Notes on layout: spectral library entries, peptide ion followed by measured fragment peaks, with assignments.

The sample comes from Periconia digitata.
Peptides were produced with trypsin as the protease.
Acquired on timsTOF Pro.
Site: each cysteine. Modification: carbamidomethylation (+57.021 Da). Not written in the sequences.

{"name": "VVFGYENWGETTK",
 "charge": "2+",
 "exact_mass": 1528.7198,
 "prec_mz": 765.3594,
 "msms": {"299.129": 3, "346.212": [4, "b3"], "349.150": 4, "358.197": 5, "384.221": 3, "390.143": 4, "425.173": 4, "478.251": [3, "y4"], "482.778": 6, "488.239": 4, "495.277": 6, "496.242": 3, "524.242": 11, "535.271": [5, "y5"], "547.681": 4, "574.261": 4, "628.292": 5, "638.286": 5, "651.326": 4, "653.305": 6, "654.746": 4, "655.373": 3, "664.262": 7, "683.764": 4, "692.825": 3, "716.326": 11, "721.339": [6, "y6"], "723.321": 7, "734.337": 5, "743.862": 5, "752.373": 3, "756.312": 5, "757.377": 7, "772.372": 7, "789.430": 6, "835.386": [5, "y7"], "871.468": 5, "881.435": 27, "892.420": 6, "929.927": 4, "954.527": 15, "960.409": 6, "964.426": [10, "y8"], "993.404": 9, "1005.450": 4, "1010.487": 6, "1020.523": 3, "1049.492": 3, "1071.448": 9, "1109.535": 8, "1147.518": 9, "1167.482": [6, "y10-17"], "1182.581": 3, "1185.514": 11, "1216.600": 3, "1313.621": 3, "1315.670": 4, "1329.609": 5, "1331.575": [100, "y11"], "1334.667": 6, "1352.662": 6, "1383.639": [6, "b12"], "1413.568": 12, "1494.678": 15}}
Probability: 0.99